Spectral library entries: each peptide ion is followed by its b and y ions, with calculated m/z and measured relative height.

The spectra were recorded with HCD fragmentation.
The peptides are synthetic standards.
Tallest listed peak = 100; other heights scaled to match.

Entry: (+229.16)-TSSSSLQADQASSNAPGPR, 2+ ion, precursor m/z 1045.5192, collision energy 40
- moz=175.119; int=9; ion=y1
- moz=272.172; int=8; ion=y2
- moz=329.193; int=3; ion=y3
- moz=331.218; int=32; ion=b1
- moz=418.250; int=24; ion=b2
- moz=426.246; int=51; ion=y4
- moz=497.283; int=21; ion=y5
- moz=505.282; int=22; ion=b3
- moz=592.314; int=28; ion=b4
- moz=611.326; int=8; ion=y6
- moz=679.346; int=52; ion=b5
- moz=698.358; int=11; ion=y7
- moz=785.390; int=14; ion=y8
- moz=792.430; int=33; ion=b6
- moz=856.427; int=17; ion=y9
- moz=920.489; int=36; ion=b7
- moz=984.486; int=100; ion=y10
- moz=991.526; int=14; ion=b8
- moz=1099.513; int=21; ion=y11
- moz=1106.553; int=43; ion=b9
- moz=1170.550; int=29; ion=y12
- moz=1234.611; int=11; ion=b10
- moz=1298.608; int=24; ion=y13
- moz=1305.648; int=7; ion=b11
- moz=1392.680; int=3; ion=b12
- moz=1411.692; int=13; ion=y14
- moz=1479.712; int=2; ion=b13
- moz=1498.724; int=13; ion=y15
- moz=1585.756; int=9; ion=y16
- moz=1593.755; int=8; ion=b14
- moz=1664.792; int=4; ion=b15
- moz=1672.789; int=10; ion=y17
- moz=1759.821; int=13; ion=y18
- moz=1915.919; int=8; ion=b18

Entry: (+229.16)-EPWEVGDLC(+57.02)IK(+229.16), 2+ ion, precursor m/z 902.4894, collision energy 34
- moz=359.213; int=100; ion=b1
- moz=376.276; int=34; ion=y1
- moz=456.266; int=7; ion=b2
- moz=489.360; int=14; ion=y2
- moz=642.345; int=9; ion=b3
- moz=649.390; int=18; ion=y3
- moz=674.860; int=1; ion=y9^2
- moz=723.387; int=19; ion=y10^2
- moz=762.474; int=37; ion=y4
- moz=771.387; int=28; ion=b4
- moz=870.456; int=17; ion=b5
- moz=877.501; int=7; ion=y5
- moz=927.477; int=3; ion=b6
- moz=934.523; int=36; ion=y6
- moz=1033.591; int=23; ion=y7
- moz=1042.504; int=25; ion=b7
- moz=1155.588; int=5; ion=b8
- moz=1162.634; int=11; ion=y8
- moz=1315.619; int=7; ion=b9
- moz=1348.713; int=4; ion=y9
- moz=1428.703; int=4; ion=b10
- moz=1445.766; int=39; ion=y10

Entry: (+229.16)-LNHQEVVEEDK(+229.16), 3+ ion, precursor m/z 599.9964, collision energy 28
- moz=297.682; int=2; ion=b3^2
- moz=361.711; int=26; ion=b4^2
- moz=376.276; int=14; ion=y1
- moz=424.732; int=2; ion=y5^2
- moz=426.232; int=100; ion=b5^2
- moz=457.297; int=4; ion=b2
- moz=475.766; int=94; ion=b6^2
- moz=491.303; int=17; ion=y2
- moz=525.301; int=32; ion=b7^2
- moz=589.822; int=23; ion=b8^2
- moz=602.817; int=2; ion=y8^2
- moz=620.345; int=27; ion=y3
- moz=654.343; int=8; ion=b9^2
- moz=711.857; int=4; ion=b10^2
- moz=722.415; int=3; ion=b4
- moz=749.388; int=45; ion=y4
- moz=848.456; int=32; ion=y5
- moz=851.457; int=3; ion=b5
- moz=947.525; int=10; ion=y6
- moz=950.526; int=3; ion=b6
- moz=1049.594; int=1; ion=b7
- moz=1076.567; int=6; ion=y7

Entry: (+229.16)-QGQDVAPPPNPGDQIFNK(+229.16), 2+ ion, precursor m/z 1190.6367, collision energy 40
- moz=358.229; int=15; ion=b1
- moz=376.276; int=13; ion=y1
- moz=415.250; int=7; ion=b2
- moz=490.319; int=12; ion=y2
- moz=543.309; int=8; ion=b3
- moz=637.387; int=20; ion=y3
- moz=658.336; int=100; ion=b4
- moz=728.393; int=4; ion=y11^2
- moz=750.471; int=5; ion=y4
- moz=757.404; int=36; ion=b5
- moz=776.920; int=1; ion=y12^2
- moz=828.441; int=33; ion=b6
- moz=878.530; int=11; ion=y5
- moz=925.494; int=5; ion=b7
- moz=993.557; int=2; ion=y6
- moz=1050.578; int=2; ion=y7
- moz=1147.631; int=21; ion=y8
- moz=1233.642; int=1; ion=b10
- moz=1261.674; int=2; ion=y9
- moz=1358.727; int=6; ion=y10
- moz=1455.779; int=8; ion=y11
- moz=1552.832; int=5; ion=y12

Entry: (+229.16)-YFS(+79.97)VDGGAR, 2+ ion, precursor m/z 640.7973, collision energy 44
- moz=175.119; int=39; ion=y1
- moz=238.117; int=2; ion=y5^2
- moz=246.156; int=2; ion=y2
- moz=303.178; int=3; ion=y3
- moz=360.199; int=100; ion=y4
- moz=393.234; int=25; ion=b1
- moz=475.226; int=5; ion=y5
- moz=540.302; int=10; ion=b2
- moz=574.294; int=3; ion=y6

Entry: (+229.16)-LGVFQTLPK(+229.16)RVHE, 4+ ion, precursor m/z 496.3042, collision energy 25
- moz=148.060; int=4; ion=y1
- moz=285.119; int=2; ion=y2
- moz=332.205; int=3; ion=y6^3
- moz=369.899; int=2; ion=y7^3
- moz=400.276; int=9; ion=b2
- moz=403.582; int=3; ion=y8^3
- moz=446.268; int=6; ion=y9^3
- moz=495.291; int=21; ion=y10^3
- moz=497.803; int=100; ion=y6^2
- moz=499.344; int=75; ion=b3
- moz=554.345; int=17; ion=y7^2
- moz=566.699; int=5; ion=b11^3
- moz=604.869; int=84; ion=y8^2
- moz=612.385; int=11; ion=b12^3
- moz=646.413; int=19; ion=b4
- moz=668.899; int=35; ion=y9^2
- moz=742.433; int=4; ion=y10^2
- moz=774.471; int=5; ion=b5
- moz=875.519; int=5; ion=b6

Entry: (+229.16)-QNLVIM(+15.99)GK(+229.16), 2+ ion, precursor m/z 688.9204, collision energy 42
- moz=358.229; int=86; ion=b1
- moz=376.276; int=25; ion=y1
- moz=433.297; int=56; ion=y2
- moz=472.272; int=100; ion=b2
- moz=580.333; int=4; ion=y3
- moz=585.356; int=90; ion=b3
- moz=684.424; int=69; ion=b4
- moz=693.417; int=3; ion=y4
- moz=792.485; int=1; ion=y5
- moz=797.508; int=22; ion=b5

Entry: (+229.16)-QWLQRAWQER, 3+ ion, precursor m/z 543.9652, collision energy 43
- moz=175.119; int=83; ion=y1
- moz=304.162; int=9; ion=y2
- moz=358.229; int=78; ion=b1
- moz=423.222; int=2; ion=y6^2
- moz=432.220; int=18; ion=y3
- moz=471.280; int=20; ion=b5^2
- moz=487.252; int=4; ion=y7^2
- moz=506.798; int=10; ion=b6^2
- moz=543.794; int=3; ion=y8^2
- moz=544.308; int=100; ion=b2
- moz=599.838; int=11; ion=b7^2
- moz=618.299; int=23; ion=y4
- moz=636.833; int=11; ion=y9^2
- moz=657.392; int=22; ion=b3
- moz=663.867; int=8; ion=b8^2
- moz=689.337; int=31; ion=y5
- moz=728.388; int=7; ion=b9^2
- moz=785.451; int=9; ion=b4
- moz=1272.660; int=2; ion=y9

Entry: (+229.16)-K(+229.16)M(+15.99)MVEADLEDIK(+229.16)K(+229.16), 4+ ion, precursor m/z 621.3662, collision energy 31
- moz=423.812; int=100; ion=y3^2
- moz=481.326; int=9; ion=y4^2
- moz=547.311; int=9; ion=b5^2
- moz=602.389; int=36; ion=y6^2
- moz=640.343; int=27; ion=b7^2
- moz=695.421; int=9; ion=y8^2
- moz=759.943; int=18; ion=y9^2
- moz=809.477; int=9; ion=y10^2
- moz=818.920; int=45; ion=b10^2

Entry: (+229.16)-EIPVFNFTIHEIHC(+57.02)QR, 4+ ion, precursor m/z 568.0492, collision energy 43
- moz=175.119; int=7; ion=y1
- moz=300.637; int=3; ion=y4^2
- moz=303.178; int=4; ion=y2
- moz=359.213; int=49; ion=b1
- moz=463.208; int=10; ion=y3
- moz=472.297; int=100; ion=b2
- moz=490.230; int=15; ion=y7^2
- moz=546.772; int=2; ion=y8^2
- moz=569.350; int=13; ion=b3
- moz=597.296; int=2; ion=y9^2
- moz=600.267; int=16; ion=y4
- moz=668.418; int=24; ion=b4
- moz=670.830; int=1; ion=y10^2
- moz=713.351; int=18; ion=y5
- moz=815.486; int=2; ion=b5
- moz=842.394; int=17; ion=y6
- moz=929.529; int=1; ion=b6
- moz=979.453; int=14; ion=y7
- moz=1092.537; int=3; ion=y8
- moz=1193.584; int=2; ion=y9